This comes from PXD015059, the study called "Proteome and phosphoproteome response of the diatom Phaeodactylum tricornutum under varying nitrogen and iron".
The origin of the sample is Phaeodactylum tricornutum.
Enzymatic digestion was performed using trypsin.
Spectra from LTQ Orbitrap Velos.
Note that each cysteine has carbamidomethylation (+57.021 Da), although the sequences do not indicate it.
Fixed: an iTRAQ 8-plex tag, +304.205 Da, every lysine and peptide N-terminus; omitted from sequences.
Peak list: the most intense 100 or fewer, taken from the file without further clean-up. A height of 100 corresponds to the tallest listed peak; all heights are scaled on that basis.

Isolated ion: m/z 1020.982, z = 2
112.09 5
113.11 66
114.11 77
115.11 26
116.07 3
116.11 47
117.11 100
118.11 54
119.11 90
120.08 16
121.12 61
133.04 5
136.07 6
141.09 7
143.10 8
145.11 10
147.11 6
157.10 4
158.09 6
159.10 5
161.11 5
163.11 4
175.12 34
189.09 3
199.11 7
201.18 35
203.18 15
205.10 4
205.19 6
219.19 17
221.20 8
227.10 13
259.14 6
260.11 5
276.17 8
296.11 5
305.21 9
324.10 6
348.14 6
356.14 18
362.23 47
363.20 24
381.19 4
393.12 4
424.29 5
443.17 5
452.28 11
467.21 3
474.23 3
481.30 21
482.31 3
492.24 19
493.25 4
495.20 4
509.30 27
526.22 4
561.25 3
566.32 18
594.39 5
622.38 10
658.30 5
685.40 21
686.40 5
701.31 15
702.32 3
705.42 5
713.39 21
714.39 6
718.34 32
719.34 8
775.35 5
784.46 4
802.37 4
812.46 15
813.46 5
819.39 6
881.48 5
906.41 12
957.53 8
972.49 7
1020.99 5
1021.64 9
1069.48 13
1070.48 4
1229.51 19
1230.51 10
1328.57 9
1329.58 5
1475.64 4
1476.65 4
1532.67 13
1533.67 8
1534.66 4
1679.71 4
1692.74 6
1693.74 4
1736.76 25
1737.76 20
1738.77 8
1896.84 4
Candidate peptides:
#1 GFGFVCYSTPEESTR (secure, 99%)
Calculated mass: 2039.9565 Da
Share of listed intensity explained: 76%
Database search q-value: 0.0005
Taxon: Phaeodactylum tricornutum
Stretches of unproven order: S8-T9, P10-E11
Annotation:
y1: 175.12
y2: 276.17
y3: 363.20
y4: 492.24
y6: 718.34
y8: 906.41
y9: 1069.48
y10: 1229.51
y11: 1328.57
y12: 1475.64
y13: 1532.67
b1: 362.23
b2: 509.30
b3: 566.32
b4: 713.39
b5: 812.46
b6: 972.49
y1-NH3: 158.09
y2-NH3: 259.14
y4-H2O: 474.23
y6-NH3: 701.31
a2: 481.30
a4: 685.40
a5: 784.46
internal ST: 189.09
internal TP: 199.11
internal FG: 205.10
internal PE: 227.10
internal VC: 260.11
internal CY-CO: 296.11
internal CY: 324.10
internal PEE: 356.14
internal PEES: 443.17
imm. R-NH3: 112.09
imm. C(cam): 133.04
imm. Y: 136.07
cleaved tag: 305.21
reporter: 113.11
reporter: 114.11
reporter: 115.11
reporter: 116.11
reporter: 117.11
reporter: 118.11
reporter: 119.11
reporter: 121.12
a2 iso1: 482.31
y4 iso1: 493.25
a4 iso1: 686.40
y6-NH3 iso1: 702.32
b4 iso1: 714.39
y6 iso1: 719.34
b5 iso1: 813.46
y9 iso1: 1070.48
y10 iso1: 1230.51
y11 iso1: 1329.58
y13 iso1: 1533.67